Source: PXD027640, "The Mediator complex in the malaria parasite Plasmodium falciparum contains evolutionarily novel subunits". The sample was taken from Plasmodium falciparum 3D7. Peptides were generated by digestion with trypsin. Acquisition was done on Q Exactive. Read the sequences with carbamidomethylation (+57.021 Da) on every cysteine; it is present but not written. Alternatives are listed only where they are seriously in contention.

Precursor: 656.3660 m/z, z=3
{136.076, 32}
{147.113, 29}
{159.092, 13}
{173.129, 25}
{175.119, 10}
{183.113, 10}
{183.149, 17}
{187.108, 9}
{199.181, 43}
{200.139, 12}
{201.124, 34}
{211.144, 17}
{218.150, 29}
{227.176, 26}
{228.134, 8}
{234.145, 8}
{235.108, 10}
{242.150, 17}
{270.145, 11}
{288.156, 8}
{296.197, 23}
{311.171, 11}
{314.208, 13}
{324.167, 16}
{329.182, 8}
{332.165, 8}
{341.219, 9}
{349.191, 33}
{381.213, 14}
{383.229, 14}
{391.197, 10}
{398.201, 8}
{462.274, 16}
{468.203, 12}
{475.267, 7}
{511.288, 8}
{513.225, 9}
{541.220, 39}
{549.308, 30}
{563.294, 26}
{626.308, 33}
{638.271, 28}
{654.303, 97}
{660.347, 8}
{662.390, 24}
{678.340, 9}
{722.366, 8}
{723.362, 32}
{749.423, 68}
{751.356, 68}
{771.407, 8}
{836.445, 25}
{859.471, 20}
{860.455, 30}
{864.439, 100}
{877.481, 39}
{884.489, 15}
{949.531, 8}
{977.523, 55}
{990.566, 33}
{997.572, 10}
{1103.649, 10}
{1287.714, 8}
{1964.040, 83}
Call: SVHGCIPLILQSLSLMAK
How sure: confident
Modified residues: only the fixed ones; Backbone bonds with an ion: 15 of 17; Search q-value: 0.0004; Protein: Karyopherin beta (PF3D7_0524000, Q8I3M5); Protein positions: 224-241; Protein's organism: Plasmodium falciparum; Neutral mass: 1966.076 Da; Order taken from the database: S1-V2, G4-C5
Explained peaks:
mz,ion
147.113,y1
183.149,int(IP-28)
187.108,b2
199.181,int(LI-28)
200.139,y2-18
201.124,y2-17
211.144,int(IP)
218.150,y2
227.176,int(LI)
242.150,int(LQ)
270.145,int(SLS-18)
288.156,int(SLS)
296.197,int(LSL-18)
311.171,int(LQS-18)
314.208,int(LSL)
324.167,b3
329.182,int(LQS)
332.165,y3-17
349.191,y3
462.274,y4
468.203,int(HGCI)
513.225,a5
541.220,b5
549.308,y5
626.308,a6
654.303,b6
662.390,y6
723.362,a7
749.423,y7
751.356,b7
836.445,a8
859.471,y8-18
860.455,y8-17
864.439,b8
877.481,y8
949.531,a9
977.523,b9
990.566,y9
1103.649,y10